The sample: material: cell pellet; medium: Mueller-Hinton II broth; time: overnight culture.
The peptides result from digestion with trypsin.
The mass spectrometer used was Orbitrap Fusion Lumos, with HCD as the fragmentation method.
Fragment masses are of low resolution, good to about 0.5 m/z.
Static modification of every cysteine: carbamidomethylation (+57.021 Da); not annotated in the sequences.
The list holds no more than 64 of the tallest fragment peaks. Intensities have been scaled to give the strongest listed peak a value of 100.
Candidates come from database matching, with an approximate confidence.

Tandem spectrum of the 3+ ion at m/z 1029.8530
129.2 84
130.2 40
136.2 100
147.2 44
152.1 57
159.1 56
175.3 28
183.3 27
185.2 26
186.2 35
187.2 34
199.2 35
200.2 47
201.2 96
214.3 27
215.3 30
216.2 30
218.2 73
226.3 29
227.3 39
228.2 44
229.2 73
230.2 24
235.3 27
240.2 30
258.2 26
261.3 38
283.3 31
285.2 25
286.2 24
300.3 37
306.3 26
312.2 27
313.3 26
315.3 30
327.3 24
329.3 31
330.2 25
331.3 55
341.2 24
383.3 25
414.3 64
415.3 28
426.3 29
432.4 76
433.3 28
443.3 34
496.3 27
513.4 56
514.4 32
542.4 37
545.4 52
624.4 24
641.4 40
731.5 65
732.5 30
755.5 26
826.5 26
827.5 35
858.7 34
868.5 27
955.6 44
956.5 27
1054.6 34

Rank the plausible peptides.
{"DIANVKGEQVVNIGSQDM[+15.9949]NDNVWLTLAK": 0.99}

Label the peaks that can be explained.
mz,ion
129.2,y1-H2O
147.2,y1
159.1,imm(W)
200.2,y2-H2O
201.2,a2
218.2,y2
229.2,b2
300.3,b3
331.3,y3
414.3,b4
432.4,y4
433.3,y4 M+1
496.3,b5-NH3
513.4,b5
545.4,y5
624.4,b6-NH3
641.4,b6
731.5,y6
732.5,y6 M+1
827.5,b8
955.6,b9
956.5,b9 M+1
1054.6,b10

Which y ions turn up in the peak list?
y1, y2, y3, y4, y5 and y6.

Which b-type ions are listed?
b2, b3, b4, b5, b6, b8, b9 and b10.